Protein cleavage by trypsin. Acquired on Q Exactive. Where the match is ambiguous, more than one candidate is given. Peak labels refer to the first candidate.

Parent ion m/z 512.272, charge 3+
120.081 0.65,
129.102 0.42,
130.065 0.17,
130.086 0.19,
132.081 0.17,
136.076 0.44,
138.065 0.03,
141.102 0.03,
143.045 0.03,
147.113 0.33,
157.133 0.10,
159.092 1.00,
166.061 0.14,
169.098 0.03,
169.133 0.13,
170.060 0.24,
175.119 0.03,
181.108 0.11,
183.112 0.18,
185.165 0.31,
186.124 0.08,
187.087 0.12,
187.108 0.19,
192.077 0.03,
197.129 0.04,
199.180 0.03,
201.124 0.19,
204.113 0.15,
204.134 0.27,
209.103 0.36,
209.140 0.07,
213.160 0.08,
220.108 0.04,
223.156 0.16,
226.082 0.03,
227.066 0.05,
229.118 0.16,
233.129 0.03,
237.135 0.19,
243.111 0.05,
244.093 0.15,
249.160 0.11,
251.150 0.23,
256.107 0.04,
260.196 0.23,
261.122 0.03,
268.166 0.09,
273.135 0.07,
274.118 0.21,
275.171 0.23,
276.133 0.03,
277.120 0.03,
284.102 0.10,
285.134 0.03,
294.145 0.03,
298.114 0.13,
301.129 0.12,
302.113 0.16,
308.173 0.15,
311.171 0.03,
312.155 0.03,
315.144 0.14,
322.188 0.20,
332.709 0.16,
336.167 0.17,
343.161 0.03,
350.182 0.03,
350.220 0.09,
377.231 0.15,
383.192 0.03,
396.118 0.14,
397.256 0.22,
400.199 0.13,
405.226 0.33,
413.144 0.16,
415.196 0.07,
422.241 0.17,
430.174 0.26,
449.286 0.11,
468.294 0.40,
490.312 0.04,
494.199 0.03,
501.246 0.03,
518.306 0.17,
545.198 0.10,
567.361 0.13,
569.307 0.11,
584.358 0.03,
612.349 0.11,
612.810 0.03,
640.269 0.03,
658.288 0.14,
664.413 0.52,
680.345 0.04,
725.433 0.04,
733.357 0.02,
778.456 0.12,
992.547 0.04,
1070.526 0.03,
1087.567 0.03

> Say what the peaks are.
147.113 y1+ +K | 260.196 y2+ +I | 397.256 y3+ +H | 468.294 y4+ +A | 567.361 y5+ +V | 664.413 y6+ +P | 332.709 y6++ | 778.456 y7+ +N | 992.547 y9+ +DV | 229.118 b2+ +LD | 415.196 b3+ +W | 658.288 b5+ +QD | 129.102 y1-H2O+ | 130.086 y1-NH3+ | 640.269 b5-H2O+ | 201.124 a2+ | 268.166 int. PVA | 308.173 int. VAH | 311.171 int. VNP | 322.188 int. AHI | 343.161 int. QDV | 405.226 int. PVAH | 430.174 int. DWQ | 518.306 int. PVAHI | 545.198 int. DWQD | 159.092 imm(W)

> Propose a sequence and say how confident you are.
  LDWQDVNPVAHIK	very strong, 99%

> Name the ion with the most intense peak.
m/z 159.092 = imm(W); the immonium ion of tryptophan.